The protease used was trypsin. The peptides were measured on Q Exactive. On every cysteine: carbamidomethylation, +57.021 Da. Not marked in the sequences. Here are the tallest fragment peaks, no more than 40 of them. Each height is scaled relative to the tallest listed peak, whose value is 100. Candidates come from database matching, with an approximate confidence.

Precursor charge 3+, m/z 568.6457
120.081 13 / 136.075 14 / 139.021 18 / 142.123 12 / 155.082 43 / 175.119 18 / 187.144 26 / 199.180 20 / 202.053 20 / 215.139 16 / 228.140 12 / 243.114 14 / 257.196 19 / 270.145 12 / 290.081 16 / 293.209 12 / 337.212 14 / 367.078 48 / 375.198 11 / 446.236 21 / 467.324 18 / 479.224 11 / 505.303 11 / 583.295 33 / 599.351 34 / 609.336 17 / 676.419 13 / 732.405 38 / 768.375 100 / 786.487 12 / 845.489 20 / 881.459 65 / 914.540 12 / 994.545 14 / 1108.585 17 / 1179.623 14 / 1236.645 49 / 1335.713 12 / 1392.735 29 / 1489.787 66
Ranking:
- ITPGVGANLLGQHAAER (very high)
Mods: none | Elemental formula: C73H122N24O23 | Theoretical neutral mass: 1702.9115 Da | Explained intensity: 55% | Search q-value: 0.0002
Matched peaks:
ion	m/z
PG internal	155.082
y1	175.119
a2	187.144
b2	215.139
y3	375.198
y4	446.236
y5	583.295
y7	768.375
y8	881.459
y9	994.545
y10	1108.585
y11	1179.623
y12	1236.645
y13	1335.713
y14	1392.735
y15	1489.787